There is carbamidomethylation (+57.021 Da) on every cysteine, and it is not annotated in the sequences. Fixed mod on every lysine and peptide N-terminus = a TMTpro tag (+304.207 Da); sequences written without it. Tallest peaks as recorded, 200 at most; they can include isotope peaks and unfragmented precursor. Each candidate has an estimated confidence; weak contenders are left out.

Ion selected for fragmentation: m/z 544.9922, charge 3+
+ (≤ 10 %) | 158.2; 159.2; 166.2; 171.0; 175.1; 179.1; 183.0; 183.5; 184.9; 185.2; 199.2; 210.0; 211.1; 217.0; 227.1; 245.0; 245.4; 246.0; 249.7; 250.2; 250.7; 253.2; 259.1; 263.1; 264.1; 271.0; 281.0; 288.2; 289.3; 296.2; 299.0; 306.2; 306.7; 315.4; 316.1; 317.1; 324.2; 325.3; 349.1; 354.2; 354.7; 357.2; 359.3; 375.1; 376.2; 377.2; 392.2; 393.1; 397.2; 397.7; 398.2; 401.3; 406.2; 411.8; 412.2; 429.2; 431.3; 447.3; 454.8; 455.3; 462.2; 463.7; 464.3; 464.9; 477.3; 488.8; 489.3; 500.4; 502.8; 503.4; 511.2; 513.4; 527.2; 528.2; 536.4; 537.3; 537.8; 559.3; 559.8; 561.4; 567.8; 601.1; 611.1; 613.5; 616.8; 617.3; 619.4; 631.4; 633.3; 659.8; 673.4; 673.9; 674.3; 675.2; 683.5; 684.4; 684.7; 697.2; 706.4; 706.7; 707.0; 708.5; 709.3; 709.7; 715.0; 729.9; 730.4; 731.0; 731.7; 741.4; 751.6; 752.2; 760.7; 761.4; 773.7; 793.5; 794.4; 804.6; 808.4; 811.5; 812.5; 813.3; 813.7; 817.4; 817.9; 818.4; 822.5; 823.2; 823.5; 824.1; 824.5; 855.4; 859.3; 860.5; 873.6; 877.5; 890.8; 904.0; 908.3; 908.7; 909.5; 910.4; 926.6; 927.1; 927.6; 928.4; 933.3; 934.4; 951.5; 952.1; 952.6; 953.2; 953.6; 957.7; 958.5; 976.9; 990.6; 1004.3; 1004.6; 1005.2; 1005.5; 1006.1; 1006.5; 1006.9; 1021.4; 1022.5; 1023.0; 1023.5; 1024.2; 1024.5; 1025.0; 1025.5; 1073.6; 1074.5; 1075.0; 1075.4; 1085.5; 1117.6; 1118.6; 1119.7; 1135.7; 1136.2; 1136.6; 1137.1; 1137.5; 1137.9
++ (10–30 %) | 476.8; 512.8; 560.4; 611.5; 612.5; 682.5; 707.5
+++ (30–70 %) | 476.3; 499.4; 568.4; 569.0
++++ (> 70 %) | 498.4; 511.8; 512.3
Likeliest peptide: AALFDEALPLLR
ID confidence: near certain, 99%
Elemental formula: C70[13C]7H126N16[15N]2O20
Backbone bonds with an ion: 7 of 11
From protein: Oxidoreductase (KY5_6677, A0A291QJS7)
Residues: 123-134
Protein's organism: Streptomyces formicae
Observed mass: 1631.955 Da
Stretches of unproven order: A1-A2, P9-R12
Marked peaks:
498.4: y4
511.8: b7++
499.4: y4 isotope
568.4: b8++
476.3: b6++
611.5: y5
560.4: b3
682.5: y6
707.5: b4
1022.5: b7
708.5: b4 isotope
561.4: b3 isotope
822.5: b5
463.7: y8++
249.7: y4++
502.8: b7-H2O++
811.5: y7
447.3: b2
926.6: y8
812.5: y7 isotope

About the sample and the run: Sample organism: Streptomyces formicae. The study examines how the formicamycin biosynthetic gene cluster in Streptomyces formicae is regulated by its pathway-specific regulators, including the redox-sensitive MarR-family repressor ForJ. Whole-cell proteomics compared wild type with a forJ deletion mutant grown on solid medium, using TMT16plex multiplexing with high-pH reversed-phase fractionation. Sample conditions: material: whole-cell biomass; medium: SFM agar; time: 5 days growth. Proteins were subjected to digestion with trypsin. Fragmentation by CID; spectra measured on Orbitrap Eclipse. Fragment tolerance: 0.5 m/z.